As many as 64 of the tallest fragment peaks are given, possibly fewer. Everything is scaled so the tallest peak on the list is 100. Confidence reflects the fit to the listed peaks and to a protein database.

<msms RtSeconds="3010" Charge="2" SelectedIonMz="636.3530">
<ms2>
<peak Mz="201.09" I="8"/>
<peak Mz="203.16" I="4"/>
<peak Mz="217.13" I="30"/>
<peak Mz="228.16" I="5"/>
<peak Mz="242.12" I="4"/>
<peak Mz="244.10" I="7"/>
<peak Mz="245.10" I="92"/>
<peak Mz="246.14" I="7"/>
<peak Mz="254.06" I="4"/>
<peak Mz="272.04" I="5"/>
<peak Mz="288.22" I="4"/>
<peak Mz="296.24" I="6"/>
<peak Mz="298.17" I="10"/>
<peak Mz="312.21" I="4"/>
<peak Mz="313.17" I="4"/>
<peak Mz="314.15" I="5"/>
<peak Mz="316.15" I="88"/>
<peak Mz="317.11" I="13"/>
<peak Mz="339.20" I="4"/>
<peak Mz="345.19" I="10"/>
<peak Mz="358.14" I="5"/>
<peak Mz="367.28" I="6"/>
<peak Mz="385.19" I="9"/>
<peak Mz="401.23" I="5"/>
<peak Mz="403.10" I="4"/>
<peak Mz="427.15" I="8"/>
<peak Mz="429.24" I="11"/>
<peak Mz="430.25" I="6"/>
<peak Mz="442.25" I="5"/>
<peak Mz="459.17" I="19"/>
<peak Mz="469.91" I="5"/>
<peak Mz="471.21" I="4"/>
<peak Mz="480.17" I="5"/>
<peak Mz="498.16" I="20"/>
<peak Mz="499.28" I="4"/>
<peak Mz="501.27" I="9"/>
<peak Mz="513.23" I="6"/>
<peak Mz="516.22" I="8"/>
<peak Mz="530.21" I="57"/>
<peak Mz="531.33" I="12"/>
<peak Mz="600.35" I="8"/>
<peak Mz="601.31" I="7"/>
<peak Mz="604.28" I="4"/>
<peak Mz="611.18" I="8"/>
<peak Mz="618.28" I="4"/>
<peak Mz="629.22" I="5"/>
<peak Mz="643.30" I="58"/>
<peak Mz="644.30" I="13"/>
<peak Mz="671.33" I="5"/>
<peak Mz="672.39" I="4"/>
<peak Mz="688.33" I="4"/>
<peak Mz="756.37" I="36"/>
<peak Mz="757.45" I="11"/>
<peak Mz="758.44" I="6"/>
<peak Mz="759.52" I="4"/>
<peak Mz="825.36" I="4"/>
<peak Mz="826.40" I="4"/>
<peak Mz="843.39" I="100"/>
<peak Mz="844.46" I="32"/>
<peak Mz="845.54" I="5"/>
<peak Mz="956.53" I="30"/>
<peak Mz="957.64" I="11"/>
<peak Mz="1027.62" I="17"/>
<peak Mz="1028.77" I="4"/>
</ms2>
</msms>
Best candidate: DEALSLIANGLR (near certain, 99%)
Formula: C54H94N16O19 | Calculated monoisotopic mass: 1270.6881 Da | Mass error: +2.6 ppm | Source protein: Gamma-glutamyl phosphate reductase (proA, P39821) | Location: 27-38 | Measured neutral mass: 1270.691 Da | Residues the ladder does not order: D1-E2, G10-R12
Fragment ions: 843.39 -> y8, 245.10 -> b2, 316.15 -> b3, 643.30 -> y6, 530.21 -> y5, 756.37 -> y7, 844.46 -> y8 M+1, 956.53 -> y9, 217.13 -> a2, 498.16 -> b5-H2O, 459.17 -> y4, 1027.62 -> y10, 644.30 -> y6 M+1, 531.33 -> y5 M+1, 957.64 -> y9 M+1, 757.45 -> y7 M+1, 429.24 -> b4, 298.17 -> b3-H2O, 345.19 -> y3, 516.22 -> b5, 611.18 -> b6-H2O, 513.23 -> y5-NH3, 401.23 -> a4, 442.25 -> y4-NH3, 629.22 -> b6, 825.36 -> y8-H2O, 1028.77 -> y10 M+1, 499.28 -> b5-H2O M+1

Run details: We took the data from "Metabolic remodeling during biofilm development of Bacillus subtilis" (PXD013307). Source species: Bacillus subtilis subsp. subtilis NCIB 3610 = ATCC 6051 = DSM 10. Experimental condition: strain: NCIB 3610; material: pellicle biofilm cells; time: 28 h. Protease used: trypsin. Fragmentation mode: HCD. Fragment masses are of low resolution, good to about 0.5 m/z.